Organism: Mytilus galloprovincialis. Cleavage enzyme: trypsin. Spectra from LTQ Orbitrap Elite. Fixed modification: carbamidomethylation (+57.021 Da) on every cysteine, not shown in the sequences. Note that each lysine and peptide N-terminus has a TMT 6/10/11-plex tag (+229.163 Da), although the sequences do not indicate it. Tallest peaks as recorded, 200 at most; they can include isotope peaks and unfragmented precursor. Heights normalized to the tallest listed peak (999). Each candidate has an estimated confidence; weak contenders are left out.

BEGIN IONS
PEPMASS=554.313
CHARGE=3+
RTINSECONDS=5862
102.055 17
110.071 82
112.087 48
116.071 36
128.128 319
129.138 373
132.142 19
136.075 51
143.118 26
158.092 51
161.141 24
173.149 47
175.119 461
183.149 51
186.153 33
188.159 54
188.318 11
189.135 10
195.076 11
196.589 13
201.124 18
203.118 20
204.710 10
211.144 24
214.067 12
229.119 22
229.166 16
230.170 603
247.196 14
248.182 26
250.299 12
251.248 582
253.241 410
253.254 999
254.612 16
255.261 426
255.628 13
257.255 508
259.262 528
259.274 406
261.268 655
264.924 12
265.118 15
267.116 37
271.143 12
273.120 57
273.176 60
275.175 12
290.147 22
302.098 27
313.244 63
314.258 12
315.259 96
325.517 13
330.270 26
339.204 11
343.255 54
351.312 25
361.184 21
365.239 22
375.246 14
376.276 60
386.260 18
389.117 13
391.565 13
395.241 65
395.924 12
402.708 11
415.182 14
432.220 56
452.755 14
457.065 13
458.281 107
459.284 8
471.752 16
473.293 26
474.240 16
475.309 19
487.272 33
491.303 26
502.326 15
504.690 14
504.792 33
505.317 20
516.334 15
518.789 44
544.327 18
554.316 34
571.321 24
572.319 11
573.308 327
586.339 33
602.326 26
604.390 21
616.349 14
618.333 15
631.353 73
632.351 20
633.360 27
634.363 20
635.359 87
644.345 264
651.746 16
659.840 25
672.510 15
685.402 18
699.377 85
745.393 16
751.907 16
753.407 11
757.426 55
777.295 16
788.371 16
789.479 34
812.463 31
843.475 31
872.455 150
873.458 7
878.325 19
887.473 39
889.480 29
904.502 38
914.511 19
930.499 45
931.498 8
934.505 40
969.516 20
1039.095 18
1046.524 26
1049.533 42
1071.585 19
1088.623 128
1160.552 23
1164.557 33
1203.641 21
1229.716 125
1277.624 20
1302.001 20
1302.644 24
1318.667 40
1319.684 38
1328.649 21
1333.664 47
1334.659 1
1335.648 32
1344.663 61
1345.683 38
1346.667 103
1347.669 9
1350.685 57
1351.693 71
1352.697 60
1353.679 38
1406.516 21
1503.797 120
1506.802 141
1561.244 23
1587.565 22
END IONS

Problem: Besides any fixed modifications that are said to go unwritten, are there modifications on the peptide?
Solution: None.

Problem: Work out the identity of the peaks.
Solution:
112.087	immonium R-NH3
128.128	reporter
129.138	reporter
158.092	y1-NH3+
175.119	y1+
230.170	whole tag
273.120	y2-NH3+
290.147	y2+
302.098	internal DDA
315.259	a1+
343.255	b1+
361.184	y3+
395.241	y5++
415.182	internal DDAI
432.220	y4+
452.755	y6++
458.281	b2+
459.284	b2+ 13C
544.327	internal DKA
554.316	precursor+++
573.308	b3+
602.326	y9++
616.349	a4+
644.345	b4+
659.840	y10++
757.426	b5+
789.479	y5+
872.455	b6+
873.458	b6+ 13C
887.473	y6-NH3+
904.502	y6+
1071.585	y8-NH3+
1088.623	y8+
1203.641	y9+
1229.716	b7+
1318.667	y10+

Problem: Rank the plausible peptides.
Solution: IDDAIDKAADR, 99%

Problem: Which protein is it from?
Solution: Receptor expression-enhancing protein (MGAL_10B019678, A0A8B6C249), residues 159 to 169.

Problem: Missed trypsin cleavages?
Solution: 1 missed: after K7.

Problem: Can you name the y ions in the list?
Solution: y1, y2, y3, y4, y5, y6, y8, y9 and y10.